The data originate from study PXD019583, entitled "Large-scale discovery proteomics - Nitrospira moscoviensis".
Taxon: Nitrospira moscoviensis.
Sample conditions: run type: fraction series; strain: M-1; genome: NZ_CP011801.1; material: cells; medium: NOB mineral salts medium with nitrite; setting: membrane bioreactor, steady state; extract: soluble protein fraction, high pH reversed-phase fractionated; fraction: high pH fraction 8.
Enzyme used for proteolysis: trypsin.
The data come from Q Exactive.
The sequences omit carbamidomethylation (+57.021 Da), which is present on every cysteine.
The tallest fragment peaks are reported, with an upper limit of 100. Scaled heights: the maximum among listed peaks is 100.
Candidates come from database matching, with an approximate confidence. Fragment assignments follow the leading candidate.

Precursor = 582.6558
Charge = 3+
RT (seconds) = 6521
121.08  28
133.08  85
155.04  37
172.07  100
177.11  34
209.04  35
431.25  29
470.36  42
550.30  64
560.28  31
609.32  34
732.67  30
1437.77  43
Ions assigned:
  550.30 y6
  172.07 b2
  155.04 b2-NH3
Possible sequences:
1) GNVLDMAIGVIIGAAFGK (0.60)
2) anything else (0.40)